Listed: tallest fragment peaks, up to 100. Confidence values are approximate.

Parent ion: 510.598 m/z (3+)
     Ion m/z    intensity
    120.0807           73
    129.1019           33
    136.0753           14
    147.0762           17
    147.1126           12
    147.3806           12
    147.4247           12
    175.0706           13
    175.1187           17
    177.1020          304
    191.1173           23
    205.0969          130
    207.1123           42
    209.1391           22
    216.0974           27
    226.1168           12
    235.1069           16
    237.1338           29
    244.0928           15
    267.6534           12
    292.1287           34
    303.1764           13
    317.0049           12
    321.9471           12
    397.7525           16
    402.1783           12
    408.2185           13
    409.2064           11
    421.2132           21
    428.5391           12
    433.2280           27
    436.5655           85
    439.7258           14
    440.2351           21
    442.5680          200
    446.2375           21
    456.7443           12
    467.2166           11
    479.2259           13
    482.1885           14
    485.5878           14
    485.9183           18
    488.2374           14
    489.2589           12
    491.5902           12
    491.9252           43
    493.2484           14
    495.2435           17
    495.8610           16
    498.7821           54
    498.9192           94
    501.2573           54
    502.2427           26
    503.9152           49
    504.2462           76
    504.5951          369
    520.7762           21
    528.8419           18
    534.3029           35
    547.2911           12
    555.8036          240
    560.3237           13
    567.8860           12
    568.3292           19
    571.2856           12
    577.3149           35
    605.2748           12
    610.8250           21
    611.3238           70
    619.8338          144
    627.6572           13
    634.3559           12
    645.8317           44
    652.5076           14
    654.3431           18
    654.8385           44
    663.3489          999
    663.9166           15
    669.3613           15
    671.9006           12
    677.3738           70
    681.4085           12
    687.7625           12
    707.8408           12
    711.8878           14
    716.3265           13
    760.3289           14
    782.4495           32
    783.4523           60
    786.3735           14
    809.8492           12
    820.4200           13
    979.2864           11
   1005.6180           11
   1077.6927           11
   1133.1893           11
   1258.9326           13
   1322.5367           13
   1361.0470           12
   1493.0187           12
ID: GFSQNSDLIKHQR, probability 99%
Formula: C65H104N22O21; Matched intensity: 65%; Cleavages seen: 11 of 12; Stretches of unproven order: S6-D7
Ions assigned: 120.0807 [imm F], 175.1187 [y1], 177.1020 [a2], 205.0969 [b2], 207.1123 [int FS-CO], 216.0974 [int SQ], 235.1069 [int FS], 292.1287 [b3], 303.1764 [y2], 397.7525 [y6^2], 402.1783 [b4-H2O], 440.2351 [y3], 442.5680 [y11^3], 491.5902 [y12^3], 498.7821 [y8^2], 504.5951 [prec-H2O^3], 547.2911 [y9-NH3^2], 555.8036 [y9^2], 568.3292 [y4], 610.8250 [y10-H2O^2], 611.3238 [y10-NH3^2], 619.8338 [y10^2], 654.3431 [y11-H2O^2], 654.8385 [y11-NH3^2], 663.3489 [y11^2], 681.4085 [y5]

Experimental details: Which fragmentation method? HCD. Origin: chemical peptide synthesis.